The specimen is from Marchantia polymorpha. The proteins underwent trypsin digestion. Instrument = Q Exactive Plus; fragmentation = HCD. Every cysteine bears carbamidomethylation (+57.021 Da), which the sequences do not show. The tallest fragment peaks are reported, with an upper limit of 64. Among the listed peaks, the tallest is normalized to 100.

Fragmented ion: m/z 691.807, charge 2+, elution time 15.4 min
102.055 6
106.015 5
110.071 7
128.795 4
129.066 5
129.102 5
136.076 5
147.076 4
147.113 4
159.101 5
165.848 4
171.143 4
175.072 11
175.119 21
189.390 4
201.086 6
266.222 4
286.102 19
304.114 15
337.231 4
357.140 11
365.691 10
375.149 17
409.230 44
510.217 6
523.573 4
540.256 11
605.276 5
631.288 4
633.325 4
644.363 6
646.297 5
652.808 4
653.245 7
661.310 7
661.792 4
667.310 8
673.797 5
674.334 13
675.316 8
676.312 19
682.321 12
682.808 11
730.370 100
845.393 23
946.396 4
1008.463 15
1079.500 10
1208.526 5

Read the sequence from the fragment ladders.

Precursor m/z = 691.807, charge = 2+, neutral mass = 1381.599 Da.

In the y series, reading runs from the C-terminus and begins at water plus a proton (19.018):
y1 175.119: +156.101 = R
y3 409.230: +234.111 = maybe A + Y, or F + S, or H + P; order not shown
y5 633.325: +224.095 = maybe H + S; order not shown
y6 730.370: +97.045 = P
y7 845.393: +115.023 = D
y8 1008.463: +163.070 = Y
y9 1079.500: +71.037 = A
y10 1208.526: +129.026 = E
From the last y ion up to MH+: 174.08 = maybe S + S

b series, read from the N-terminus, beginning at a proton (1.007):
b2 175.072: +174.065 = maybe S + S
b3 304.114: +129.042 = E
b4 375.149: +71.035 = A
b6 653.245: +278.096 = maybe D + Y, or F + M; order not shown

Combined: <174.065>EAYDP<224.095><234.111>R. These steps give only the mass of each gap.

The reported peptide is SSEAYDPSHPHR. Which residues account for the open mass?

174.065 Da is SS, whose residues add up to 174.064.
224.095 Da is SH, whose residues add up to 224.091.
234.111 Da is PH, whose residues add up to 234.112.
Its calculated mass is 1381.601 Da, and the precursor gives 1381.599.

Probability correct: 0.99
What each peak is: 102.055 -> E immonium; 110.071 -> H immonium; 136.076 -> Y immonium; 147.076 -> a(2); 175.072 -> b(2); 175.119 -> y(1); 201.086 -> EA internal; 286.102 -> b(3)-H2O; 304.114 -> b(3); 357.140 -> b(4)-H2O; 365.691 -> y(6)++; 375.149 -> b(4); 409.230 -> y(3); 540.256 -> y(9)++; 633.325 -> y(5); 653.245 -> b(6); 682.808 -> parent-H2O++; 730.370 -> y(6); 845.393 -> y(7); 1008.463 -> y(8); 1079.500 -> y(9); 1208.526 -> y(10)